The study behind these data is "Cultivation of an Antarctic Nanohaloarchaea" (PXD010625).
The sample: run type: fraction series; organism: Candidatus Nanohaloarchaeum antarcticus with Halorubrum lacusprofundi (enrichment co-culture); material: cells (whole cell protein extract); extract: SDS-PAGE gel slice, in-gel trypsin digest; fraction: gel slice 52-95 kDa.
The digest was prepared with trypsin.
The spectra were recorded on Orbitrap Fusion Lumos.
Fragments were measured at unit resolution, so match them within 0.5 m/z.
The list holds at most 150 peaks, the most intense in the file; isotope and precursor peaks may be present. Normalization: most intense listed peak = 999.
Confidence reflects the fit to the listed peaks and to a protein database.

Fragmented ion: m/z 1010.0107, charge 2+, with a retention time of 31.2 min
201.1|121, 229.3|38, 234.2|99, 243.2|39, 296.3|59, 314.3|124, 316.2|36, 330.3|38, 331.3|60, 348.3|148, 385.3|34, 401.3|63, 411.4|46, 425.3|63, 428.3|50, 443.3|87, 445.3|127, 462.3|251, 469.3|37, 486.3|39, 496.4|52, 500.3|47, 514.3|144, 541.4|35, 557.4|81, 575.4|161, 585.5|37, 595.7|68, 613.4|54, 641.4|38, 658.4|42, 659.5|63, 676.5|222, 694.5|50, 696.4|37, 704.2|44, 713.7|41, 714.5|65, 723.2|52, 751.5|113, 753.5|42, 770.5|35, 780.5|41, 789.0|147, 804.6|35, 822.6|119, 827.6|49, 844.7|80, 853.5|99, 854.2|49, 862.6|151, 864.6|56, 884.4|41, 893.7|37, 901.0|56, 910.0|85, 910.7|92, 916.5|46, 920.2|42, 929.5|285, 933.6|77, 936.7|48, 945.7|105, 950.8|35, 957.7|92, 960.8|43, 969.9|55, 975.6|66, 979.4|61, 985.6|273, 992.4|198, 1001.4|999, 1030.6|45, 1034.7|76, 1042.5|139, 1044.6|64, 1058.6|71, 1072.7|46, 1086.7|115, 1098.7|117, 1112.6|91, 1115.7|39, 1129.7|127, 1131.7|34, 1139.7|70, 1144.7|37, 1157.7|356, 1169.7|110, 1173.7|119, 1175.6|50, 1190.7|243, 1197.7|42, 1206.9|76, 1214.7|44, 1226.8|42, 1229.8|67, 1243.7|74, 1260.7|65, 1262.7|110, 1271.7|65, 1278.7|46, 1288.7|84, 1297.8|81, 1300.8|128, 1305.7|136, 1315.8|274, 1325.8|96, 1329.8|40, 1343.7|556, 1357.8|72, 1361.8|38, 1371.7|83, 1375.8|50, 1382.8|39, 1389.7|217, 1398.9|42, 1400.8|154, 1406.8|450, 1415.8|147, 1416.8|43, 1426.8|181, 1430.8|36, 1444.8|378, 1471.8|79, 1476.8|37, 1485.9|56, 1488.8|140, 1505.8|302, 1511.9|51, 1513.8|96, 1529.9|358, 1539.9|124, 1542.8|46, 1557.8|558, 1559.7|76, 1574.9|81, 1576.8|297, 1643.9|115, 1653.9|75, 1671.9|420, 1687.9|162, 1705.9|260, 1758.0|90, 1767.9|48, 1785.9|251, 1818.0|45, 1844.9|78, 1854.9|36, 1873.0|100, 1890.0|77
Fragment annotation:
234.2 → y2+ +SK
348.3 → y3+ +N
462.3 → y4+ +N
575.4 → y5+ +L
676.5 → y6+ +T
862.6 → y7+ +W
933.6 → y8+ +A
1034.7 → y9+ +T
1190.7 → y10+ +R
1305.7 → y11+ +D
1406.8 → y12+ +T
1505.8 → y13+ +V
753.5 → y13++
1576.8 → y14+ +A
789.0 → y14++
1705.9 → y15+ +E
853.5 → y15++
910.0 → y16++ +I
1890.0 → y17+ +A
945.7 → y17++
201.1 → b2+ +EA
314.3 → b3+ +I
443.3 → b4+ +E
514.3 → b5+ +A
613.4 → b6+ +V
714.5 → b7+ +T
985.6 → b9+ +DR
1086.7 → b10+ +T
1157.7 → b11+ +A
1343.7 → b12+ +W
1444.8 → b13+ +T
1557.8 → b14+ +L
1671.9 → b15+ +N
1785.9 → b16+ +N
1873.0 → b17+ +S
330.3 → y3-H2O+
331.3 → y3-NH3+
445.3 → y4-NH3+
557.4 → y5-H2O+
658.4 → y6-H2O+
659.5 → y6-NH3+
916.5 → y8-NH3+
1173.7 → y10-NH3+
1288.7 → y11-NH3+
1389.7 → y12-NH3+
1488.8 → y13-NH3+
1687.9 → y15-H2O+
296.3 → b3-H2O+
425.3 → b4-H2O+
496.4 → b5-H2O+
696.4 → b7-H2O+
1139.7 → b11-H2O+
1325.8 → b12-H2O+
1426.8 → b13-H2O+
1539.9 → b14-H2O+
1653.9 → b15-H2O+
1767.9 → b16-H2O+
1854.9 → b17-H2O+
486.3 → a5+
585.5 → a6+
1058.6 → a10+
1129.7 → a11+
1315.8 → a12+
1529.9 → a14+
1643.9 → a15+
1758.0 → a16+
1001.4 → parent-H2O++
Match: EAIEAVTDRTAWTLNNSK
Assignment confidence: confident
Elemental formula: C86H139N25O31
Theoretical neutral mass: 2018.0069 Da
Mass error: -0.0 ppm
Matched intensity: 67%
Cleavages seen: 17 of 17
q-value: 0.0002
Measured neutral mass: 2018.007 Da